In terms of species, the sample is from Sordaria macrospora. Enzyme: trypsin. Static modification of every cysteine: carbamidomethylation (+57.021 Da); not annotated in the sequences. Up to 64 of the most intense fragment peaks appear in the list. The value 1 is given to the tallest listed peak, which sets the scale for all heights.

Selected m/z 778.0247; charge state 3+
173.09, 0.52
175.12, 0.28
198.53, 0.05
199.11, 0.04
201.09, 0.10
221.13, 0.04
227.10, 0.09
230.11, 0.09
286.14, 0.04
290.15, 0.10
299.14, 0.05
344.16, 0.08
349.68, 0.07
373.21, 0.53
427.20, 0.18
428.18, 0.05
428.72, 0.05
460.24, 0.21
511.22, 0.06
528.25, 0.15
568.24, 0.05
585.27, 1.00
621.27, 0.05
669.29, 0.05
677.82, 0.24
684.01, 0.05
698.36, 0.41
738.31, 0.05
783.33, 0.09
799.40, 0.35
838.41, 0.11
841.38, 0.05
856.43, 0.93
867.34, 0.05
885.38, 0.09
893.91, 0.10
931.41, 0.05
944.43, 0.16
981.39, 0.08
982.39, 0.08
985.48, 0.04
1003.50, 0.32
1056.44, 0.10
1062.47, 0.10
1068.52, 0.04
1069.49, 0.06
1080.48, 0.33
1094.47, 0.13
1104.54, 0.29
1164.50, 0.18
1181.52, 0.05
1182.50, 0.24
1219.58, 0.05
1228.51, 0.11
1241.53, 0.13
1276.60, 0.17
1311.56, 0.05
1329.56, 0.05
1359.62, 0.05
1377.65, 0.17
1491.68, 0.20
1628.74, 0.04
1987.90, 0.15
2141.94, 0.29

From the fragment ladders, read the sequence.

Taking the precursor at m/z 778.0247 with its charge of 3+, we get a neutral mass of 2331.052 Da.

y-ion ladder, read starting at the C-terminus, from H2O plus a proton (19.018):
y1 175.12: +156.10 = R
y2 290.15: +115.03 = D
y3 427.20: +137.05 = H
y4 528.25: +101.05 = T
y5 585.27: +57.02 = G
y6 698.36: +113.09 = L/I
y7 799.40: +101.04 = T
y8 856.43: +57.03 = G
y9 1003.50: +147.07 = F
y10 1104.54: +101.04 = T
y11 1219.58: +115.04 = a gap consistent with D
y12 1276.60: +57.02 = G
y13 1377.65: +101.05 = T
y14 1491.68: +114.03 = N
y15 1628.74: +137.06 = H
Mass difference, last y ion to MH+: 703.32 = residues left unassigned

b ions, from the N-terminus, starting at a proton (1.007):
b2 173.09: +172.08 = a gap (could be A + T, in either order)
b3 230.11: +57.02 = G
b4 344.16: +114.05 = N
b? 841.38: +497.22 = residues left unassigned
b? 1228.51: +387.13 = residues left unassigned
b? 1329.56: +101.05 = T

Between the cleavages of b 344.16 and y 1628.74, by the precursor mass: 360.17 = residues left unassigned

These steps get as far as <gap 172.08>GN<gap 360.17>HNTG<gap 115.04>TFGTLGTHDR, leaving the gaps open. L stands for leucine or isoleucine, which have the same mass.

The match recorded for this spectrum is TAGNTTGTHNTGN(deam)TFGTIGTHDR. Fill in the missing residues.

The gap of 172.08 is TA, calculated 172.085.
The gap of 360.17 is TTGT, calculated 360.164.
The gap of 115.04 is N(deam), calculated 115.027.
The peptide's calculated mass is 2331.048 Da.

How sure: 98%
Annotation:
- 173.09: b2
- 175.12: y1
- 230.11: b3
- 290.15: y2
- 344.16: b4
- 349.68: y6^2
- 373.21: TIGT internal
- 427.20: y3
- 428.18: b5-NH3
- 428.72: y8^2
- 511.22: y4-NH3
- 528.25: y4
- 568.24: y5-NH3
- 585.27: y5
- 698.36: y6
- 799.40: y7
- 838.41: y8-H2O
- 841.38: b9
- 856.43: y8
- 893.91: y17^2
- 944.43: y18^2
- 985.48: y9-H2O
- 1003.50: y9
- 1080.48: y21^2
- 1104.54: y10
- 1219.58: y11
- 1228.51: b13
- 1276.60: y12
- 1311.56: b14-H2O
- 1329.56: b14
- 1359.62: y13-H2O
- 1377.65: y13
- 1491.68: y14
- 1628.74: y15
- 2141.94: y21-H2O